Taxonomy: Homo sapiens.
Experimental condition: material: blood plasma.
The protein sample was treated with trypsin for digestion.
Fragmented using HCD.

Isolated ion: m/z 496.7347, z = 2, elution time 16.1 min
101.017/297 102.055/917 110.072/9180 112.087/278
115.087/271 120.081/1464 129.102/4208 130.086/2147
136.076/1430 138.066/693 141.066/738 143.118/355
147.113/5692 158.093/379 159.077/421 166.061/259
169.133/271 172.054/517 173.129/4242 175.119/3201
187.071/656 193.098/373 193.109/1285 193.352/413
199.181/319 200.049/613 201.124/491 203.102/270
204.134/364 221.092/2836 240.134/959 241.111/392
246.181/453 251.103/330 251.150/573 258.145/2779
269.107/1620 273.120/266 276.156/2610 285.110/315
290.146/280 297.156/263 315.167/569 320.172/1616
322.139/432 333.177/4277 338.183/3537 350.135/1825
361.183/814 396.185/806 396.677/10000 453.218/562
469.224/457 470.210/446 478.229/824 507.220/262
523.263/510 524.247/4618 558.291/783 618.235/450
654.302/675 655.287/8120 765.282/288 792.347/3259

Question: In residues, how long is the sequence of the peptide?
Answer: Its length is 8 residues.

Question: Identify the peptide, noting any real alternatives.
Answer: SLHMYAN(deam)R
Assignment confidence: 0.99

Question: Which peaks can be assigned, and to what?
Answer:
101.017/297[unknown] 102.055/917[unknown] 110.072/9180[immonium H] 112.087/278[immonium R-NH3]
115.087/271[unknown] 120.081/1464[unknown] 129.102/4208[unknown] 130.086/2147[unknown]
136.076/1430[immonium Y] 138.066/693[unknown] 141.066/738[unknown] 143.118/355[unknown]
147.113/5692[unknown] 158.093/379[y1-NH3] 159.077/421[int AN(deam)-CO] 166.061/259[unknown]
169.133/271[unknown] 172.054/517[unknown] 173.129/4242[a2] 175.119/3201[y1]
187.071/656[int AN(deam)] 193.098/373[unknown] 193.109/1285[unknown] 193.352/413[unknown]
199.181/319[unknown] 200.049/613[unknown] 201.124/491[b2] 203.102/270[unknown]
204.134/364[unknown] 221.092/2836[unknown] 240.134/959[unknown] 241.111/392[int HM-CO]
246.181/453[unknown] 251.103/330[unknown] 251.150/573[int LH] 258.145/2779[unknown]
269.107/1620[int HM] 273.120/266[y2-NH3] 276.156/2610[unknown] 285.110/315[unknown]
290.146/280[y2] 297.156/263[unknown] 315.167/569[unknown] 320.172/1616[b3-H2O]
322.139/432[unknown] 333.177/4277[unknown] 338.183/3537[b3] 350.135/1825[int YAN(deam)]
361.183/814[y3] 396.185/806[unknown] 396.677/10000[y6++] 453.218/562[y7++]
469.224/457[b4] 470.210/446[unknown] 478.229/824[unknown] 507.220/262[y4-NH3]
523.263/510[unknown] 524.247/4618[y4] 558.291/783[unknown] 618.235/450[unknown]
654.302/675[unknown] 655.287/8120[y5] 765.282/288[unknown] 792.347/3259[y6]

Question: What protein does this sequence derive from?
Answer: Apolipoprotein B-100 (APOB, P04114), residues 1203 to 1210.

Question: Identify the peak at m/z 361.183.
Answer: Peak m/z 361.183 -> y3: the last 3 residues (ANR), charge 1+.

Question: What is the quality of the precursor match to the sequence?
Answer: Against the calculated m/z of 496.7346, the error is +0.3 ppm.

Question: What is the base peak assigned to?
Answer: At m/z 396.677 the ion is y6++, which denotes the last 6 residues (HMYANR), charge 2+.